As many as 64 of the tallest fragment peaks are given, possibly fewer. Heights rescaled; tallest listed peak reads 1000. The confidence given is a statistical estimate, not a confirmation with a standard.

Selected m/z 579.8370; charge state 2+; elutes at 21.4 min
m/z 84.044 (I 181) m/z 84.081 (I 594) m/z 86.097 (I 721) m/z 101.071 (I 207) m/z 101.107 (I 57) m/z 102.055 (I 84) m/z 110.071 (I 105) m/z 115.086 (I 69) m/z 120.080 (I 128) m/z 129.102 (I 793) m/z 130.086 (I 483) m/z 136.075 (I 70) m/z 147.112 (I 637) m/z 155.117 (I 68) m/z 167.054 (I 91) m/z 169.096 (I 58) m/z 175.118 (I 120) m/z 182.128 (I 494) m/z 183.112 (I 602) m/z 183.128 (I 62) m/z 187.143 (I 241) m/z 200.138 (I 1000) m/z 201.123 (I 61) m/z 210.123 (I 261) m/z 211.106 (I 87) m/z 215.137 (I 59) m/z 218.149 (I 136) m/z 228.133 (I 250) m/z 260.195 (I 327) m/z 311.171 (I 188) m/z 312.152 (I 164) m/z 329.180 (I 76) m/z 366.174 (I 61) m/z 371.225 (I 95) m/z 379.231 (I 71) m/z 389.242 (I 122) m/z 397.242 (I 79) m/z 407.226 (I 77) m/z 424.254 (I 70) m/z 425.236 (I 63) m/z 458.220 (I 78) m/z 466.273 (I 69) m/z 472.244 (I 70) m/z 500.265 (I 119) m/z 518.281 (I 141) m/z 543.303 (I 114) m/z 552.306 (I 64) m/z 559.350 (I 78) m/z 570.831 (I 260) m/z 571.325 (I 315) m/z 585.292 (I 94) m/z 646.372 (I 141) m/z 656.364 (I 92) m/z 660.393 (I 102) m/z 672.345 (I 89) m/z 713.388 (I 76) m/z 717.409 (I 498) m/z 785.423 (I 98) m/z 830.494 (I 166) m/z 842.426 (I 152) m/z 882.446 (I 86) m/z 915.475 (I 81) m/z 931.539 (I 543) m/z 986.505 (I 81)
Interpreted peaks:
  147.112 y1
  260.195 y2
  518.281 y4
  646.372 y5
  717.409 y6
  830.494 y7
  931.539 y8
  466.273 y8²⁺
  228.133 b2
  329.180 b3
  129.102 y1-H2O
  130.086 y1-NH3
  371.225 y3-H2O
  500.265 y4-H2O
  210.123 b2-H2O
  211.106 b2-NH3
  311.171 b3-H2O
  312.152 b3-NH3
  424.254 b4-H2O
  425.236 b4-NH3
  882.446 b8-NH3
  101.071 a1
  200.138 a2
  570.831 parent-H2O²⁺
  571.325 parent-NH3²⁺
  183.112 VT-H2O internal
  187.143 TI-CO internal
  201.123 VT internal
  215.137 TI internal
  458.220 AKEE internal
  84.044 Imm-E-H2O
  84.081 Imm-K-NH3
  86.097 Imm-L/I
  101.107 Imm-K
  102.055 Imm-E
Candidate: QVTIAKEELK (confidence 99%)
Modified residues: none | Calculated mass: 1157.6656 Da | Error: -5.3 ppm | Explained intensity: 76% | Bond coverage: 7 of 9 | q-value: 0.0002 | Taxon: Nitrospira moscoviensis | Neutral mass: 1157.659 Da

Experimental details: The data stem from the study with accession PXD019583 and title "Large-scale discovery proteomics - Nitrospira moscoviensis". Sampled organism(s): Nitrospira moscoviensis. The sample: run type: fraction series; strain: M-1; genome: NZ_CP011801.1; material: cells; medium: NOB mineral salts medium with nitrite; setting: membrane bioreactor, steady state; extract: soluble protein fraction, high pH reversed-phase fractionated; fraction: high pH fraction 2. Cleavage enzyme: trypsin. Measurements were performed with Q Exactive as the instrument.